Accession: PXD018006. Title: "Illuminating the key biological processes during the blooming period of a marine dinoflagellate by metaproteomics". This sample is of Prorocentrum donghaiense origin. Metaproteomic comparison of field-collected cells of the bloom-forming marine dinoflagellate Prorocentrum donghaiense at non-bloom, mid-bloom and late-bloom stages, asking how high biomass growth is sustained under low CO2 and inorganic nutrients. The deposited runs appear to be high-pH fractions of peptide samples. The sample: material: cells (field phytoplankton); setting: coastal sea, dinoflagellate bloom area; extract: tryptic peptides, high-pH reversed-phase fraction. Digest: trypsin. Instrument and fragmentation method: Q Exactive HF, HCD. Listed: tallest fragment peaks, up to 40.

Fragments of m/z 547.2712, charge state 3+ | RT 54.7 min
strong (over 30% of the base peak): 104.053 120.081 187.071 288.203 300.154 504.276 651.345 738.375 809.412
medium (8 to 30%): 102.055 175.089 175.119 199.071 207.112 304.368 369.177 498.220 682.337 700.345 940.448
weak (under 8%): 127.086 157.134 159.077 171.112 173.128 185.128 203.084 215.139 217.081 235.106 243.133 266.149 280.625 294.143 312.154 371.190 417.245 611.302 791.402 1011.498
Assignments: a1 (102.06); imm. M (104.05); imm. F (120.08); LA-CO internal (157.13); AS internal (159.08); LG internal (171.11); AM-CO internal (175.09); y1 (175.12); LA internal (185.13); GE internal (187.07); b2-H2O (199.07); AM internal (203.08); SF-CO internal (207.11); EL-CO internal (215.14); b2 (217.08); SF internal (235.11); EL internal (243.13); y2 (288.20); LGE internal (300.15); b3-H2O (312.15); b4-H2O (369.18); GELA internal (371.19); y3 (417.25); b5-H2O (498.22); y4 (504.28); b6-H2O (611.30); y5 (651.35); b7-H2O (682.34); b7 (700.35); y6 (738.38); y7-H2O (791.40); y7 (809.41); y8 (940.45); y9 (1011.50)
Putative peptide: ESLGELAMASFSELR
Match confidence: very strong, 99%
Close rivals: none in contention
Elemental formula: C70H114N18O25S
Calculated monoisotopic mass: 1638.7923 Da
Precursor error: -0.3 ppm
Intensity explained: 95%
Cleavages seen: 10 of 14
Observed mass: 1638.792 Da
Order taken from the database: E1-S2, L3-L6